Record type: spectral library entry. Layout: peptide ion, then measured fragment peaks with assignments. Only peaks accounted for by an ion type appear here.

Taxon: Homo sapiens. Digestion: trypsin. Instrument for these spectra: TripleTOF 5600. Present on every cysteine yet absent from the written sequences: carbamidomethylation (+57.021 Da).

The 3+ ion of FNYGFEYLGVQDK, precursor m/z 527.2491
1. {"mz": 86.095, "int": 27} (immonium L/I)
2. {"mz": 262.137, "int": 22} (y2)
3. {"mz": 330.189, "int": 11} (y6^2)
4. {"mz": 372.185, "int": 18} (y3-H2O)
5. {"mz": 373.176, "int": 14} (y3-NH3)
6. {"mz": 465.180, "int": 11} (b4-NH3)
7. {"mz": 489.267, "int": 11} (y4)
8. {"mz": 546.292, "int": 100} (y5)
9. {"mz": 642.344, "int": 8} (y6-NH3)
10. {"mz": 659.384, "int": 22} (y6)
11. {"mz": 741.298, "int": 11} (b6-NH3)
12. {"mz": 758.316, "int": 27} (b6)
13. {"mz": 822.451, "int": 10} (y7)
14. {"mz": 893.381, "int": 8} (a7)
15. {"mz": 903.369, "int": 4} (b7-H2O)
16. {"mz": 904.364, "int": 27} (b7-NH3)
17. {"mz": 921.394, "int": 27} (b7)
18. {"mz": 951.464, "int": 8} (y8)
Assignment confidence: 99%

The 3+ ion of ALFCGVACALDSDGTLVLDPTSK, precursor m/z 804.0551
1. {"mz": 86.094, "int": 41} (immonium L/I)
2. {"mz": 120.079, "int": 18} (immonium F)
3. {"mz": 185.132, "int": 15} (b2)
4. {"mz": 234.145, "int": 26} (y2)
5. {"mz": 371.213, "int": 22} (y7-H2O^2)
6. {"mz": 414.234, "int": 26} (y4-H2O)
7. {"mz": 547.274, "int": 44} (y5)
8. {"mz": 648.305, "int": 41} (b6)
9. {"mz": 660.354, "int": 64} (y6)
10. {"mz": 759.438, "int": 100} (y7)
11. {"mz": 872.506, "int": 23} (y8)
12. {"mz": 873.515, "int": 26} (y8 iso1)
13. {"mz": 950.425, "int": 37} (b9)
14. {"mz": 1030.585, "int": 19} (y10)
15. {"mz": 1178.517, "int": 12} (b11)
16. {"mz": 1232.621, "int": 18} (y12)
17. {"mz": 1347.644, "int": 22} (y13)
Assignment confidence: 99%

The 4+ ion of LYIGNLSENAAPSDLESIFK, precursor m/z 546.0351
1. {"mz": 86.098, "int": 100} (immonium L/I)
2. {"mz": 120.081, "int": 46} (immonium F)
3. {"mz": 147.114, "int": 26} (y1)
4. {"mz": 249.160, "int": 61} (a2)
5. {"mz": 282.111, "int": 45} (int PSD-H2O)
6. {"mz": 294.186, "int": 56} (y2)
7. {"mz": 300.120, "int": 77} (int PSD)
8. {"mz": 331.125, "int": 16} (int SEN)
9. {"mz": 402.163, "int": 18} (int SENA)
10. {"mz": 494.302, "int": 64} (y4)
11. {"mz": 518.275, "int": 35} (y9^2)
12. {"mz": 544.285, "int": 38} (b5-NH3)
13. {"mz": 561.307, "int": 18} (b5)
14. {"mz": 623.341, "int": 60} (y5)
15. {"mz": 657.369, "int": 24} (b6-NH3)
16. {"mz": 736.421, "int": 44} (y6)
17. {"mz": 890.461, "int": 20} (b8)
18. {"mz": 938.484, "int": 30} (y8)
19. {"mz": 1004.519, "int": 28} (b9)
20. {"mz": 1017.539, "int": 24} (y9-H2O)
21. {"mz": 1035.529, "int": 33} (y9)
22. {"mz": 1075.541, "int": 15} (b10)
Assignment confidence: 99%